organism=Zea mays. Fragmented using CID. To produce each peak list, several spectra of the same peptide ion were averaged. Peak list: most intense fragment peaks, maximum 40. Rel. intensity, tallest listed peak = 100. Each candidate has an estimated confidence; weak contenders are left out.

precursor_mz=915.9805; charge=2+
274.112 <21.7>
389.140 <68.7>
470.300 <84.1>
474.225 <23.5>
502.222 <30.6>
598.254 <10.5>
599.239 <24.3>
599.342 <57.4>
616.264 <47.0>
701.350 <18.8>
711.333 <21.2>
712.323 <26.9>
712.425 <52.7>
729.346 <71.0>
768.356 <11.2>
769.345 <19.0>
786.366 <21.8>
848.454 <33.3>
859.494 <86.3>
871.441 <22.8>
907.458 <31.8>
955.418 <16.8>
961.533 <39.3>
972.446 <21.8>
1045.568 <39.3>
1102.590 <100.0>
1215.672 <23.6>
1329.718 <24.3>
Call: SWDINLGWFLEPVVR [0.99]
Modifications: none; Bonds covered: 10 of 14; Species: Zea mays; Order not shown by the fragments: S1-W2, P12-R15
Assignments: 1102.590: y9; 859.494: y7; 470.300: y4; 729.346: b6; 389.140: b3; 599.342: y5; 712.425: y6; 616.264: b5; 1045.568: y8; 907.458: precursor-NH3^2; 502.222: b4; 712.323: b6-NH3; 599.239: b5-NH3; 1329.718: y11; 1215.672: y10; 474.225: a4; 786.366: b7; 972.446: b8; 274.112: b2; 711.333: b6-H2O; 769.345: b7-NH3; 701.350: a6; 955.418: b8-NH3; 768.356: b7-H2O; 598.254: b5-H2O